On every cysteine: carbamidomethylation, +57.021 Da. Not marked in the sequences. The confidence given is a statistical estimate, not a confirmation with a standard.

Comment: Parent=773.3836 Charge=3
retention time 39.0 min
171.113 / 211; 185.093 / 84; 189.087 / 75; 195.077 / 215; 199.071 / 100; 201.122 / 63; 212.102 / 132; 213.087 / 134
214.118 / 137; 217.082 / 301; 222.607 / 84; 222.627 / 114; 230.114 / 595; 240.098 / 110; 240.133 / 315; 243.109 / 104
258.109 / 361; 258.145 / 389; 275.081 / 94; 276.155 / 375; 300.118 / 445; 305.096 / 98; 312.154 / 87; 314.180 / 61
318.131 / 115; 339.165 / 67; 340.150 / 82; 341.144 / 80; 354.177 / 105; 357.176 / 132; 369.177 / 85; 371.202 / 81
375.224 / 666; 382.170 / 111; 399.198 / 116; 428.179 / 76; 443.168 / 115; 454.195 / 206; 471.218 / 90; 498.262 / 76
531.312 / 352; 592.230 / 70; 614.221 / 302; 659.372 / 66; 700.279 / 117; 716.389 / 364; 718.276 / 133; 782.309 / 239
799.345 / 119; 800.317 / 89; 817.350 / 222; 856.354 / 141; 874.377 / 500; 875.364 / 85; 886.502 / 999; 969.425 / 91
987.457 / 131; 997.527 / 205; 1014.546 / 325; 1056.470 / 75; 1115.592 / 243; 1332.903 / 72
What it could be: {"QEVNCSVGLSETQLGGQGVVEK": "98%"}
Modifications: only the fixed ones | Monoisotopic mass: 2317.1220 Da | Error: +3.0 ppm | Bond coverage: 15 of 21 | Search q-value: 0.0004 | Species: Sordaria macrospora | Precursor neutral mass: 2317.129 Da
Fragment matches: y2 at 276.155, y3 at 375.224, y5 at 531.312, y6 at 659.372, y7 at 716.389, y9 at 886.502, y10 at 1014.546, y11 at 1115.592, b2 at 258.109, b3 at 357.176, b4 at 471.218, b6 at 718.276, b7 at 817.350, b8 at 874.377, b9 at 987.457, y2-H2O at 258.145, y10-NH3 at 997.527, b2-H2O at 240.098, b3-H2O at 339.165, b3-NH3 at 340.150, b4-NH3 at 454.195, b5-NH3 at 614.221, b6-H2O at 700.279, b7-H2O at 799.345, b7-NH3 at 800.317, b8-H2O at 856.354, b10-H2O at 1056.470, a2 at 230.114, int(GL) at 171.113, int(SE-CO) at 189.087, int(SE-H2O) at 199.071, int(LS) at 201.122, int(VN) at 214.118, int(SE) at 217.082, int(GGQ) at 243.109, int(NC) at 275.081, int(SET-H2O) at 300.118, int(SET) at 318.131

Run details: The sample was taken from Sordaria macrospora. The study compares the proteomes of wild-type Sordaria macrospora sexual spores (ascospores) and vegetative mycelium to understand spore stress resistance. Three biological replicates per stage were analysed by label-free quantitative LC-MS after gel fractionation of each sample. The sample: genotype: wild type; medium: SWG medium. Cleavage enzyme: trypsin. The spectra come from Q Exactive HF, and fragmentation was by HCD.